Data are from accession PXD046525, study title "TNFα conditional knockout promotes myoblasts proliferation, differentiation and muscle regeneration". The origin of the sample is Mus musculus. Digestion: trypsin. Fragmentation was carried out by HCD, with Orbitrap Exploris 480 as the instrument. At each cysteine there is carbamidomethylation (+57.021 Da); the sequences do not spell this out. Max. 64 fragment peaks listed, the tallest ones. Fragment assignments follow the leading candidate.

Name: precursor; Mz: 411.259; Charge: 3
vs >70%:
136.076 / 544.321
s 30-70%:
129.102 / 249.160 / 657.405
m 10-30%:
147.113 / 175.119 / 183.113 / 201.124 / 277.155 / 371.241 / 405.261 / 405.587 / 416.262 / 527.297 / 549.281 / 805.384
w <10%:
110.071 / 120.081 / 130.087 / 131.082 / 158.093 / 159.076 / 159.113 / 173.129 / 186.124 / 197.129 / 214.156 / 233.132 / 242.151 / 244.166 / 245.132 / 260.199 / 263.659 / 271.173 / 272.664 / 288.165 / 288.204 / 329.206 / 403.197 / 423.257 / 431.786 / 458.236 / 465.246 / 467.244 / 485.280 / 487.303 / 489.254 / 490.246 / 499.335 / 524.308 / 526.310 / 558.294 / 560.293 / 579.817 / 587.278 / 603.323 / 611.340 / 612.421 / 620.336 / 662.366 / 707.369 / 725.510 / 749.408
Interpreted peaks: y1 (175.12) | y3 (371.24) | y3(2+) (186.12) | y4 (499.34) | y5 (612.42) | y6 (725.51) | y7(2+) (431.79) | b2 (242.15) | y1-NH3 (158.09) | y8-NH3(2+) (487.30) | b4-H2O (489.25) | b4-NH3 (490.25) | b4-H2O(2+) (245.13) | b5-NH3 (603.32) | a2 (214.16) | p-H2O(3+) (405.26) | p-NH3(3+) (405.59) | H immonium (110.07)
Candidate peptides:
  QLQHLLKPVR (prob. 0.99)
Chemical formula: C56H98N18O13
Matched intensity: 17%
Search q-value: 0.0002
Source protein: Inositol 1,4,5-trisphosphate-gated calcium channel ITPR3 (Itpr3, P70227)
Residues: 2065-2074
Organism: Mus musculus
Neutral mass: 1230.755 Da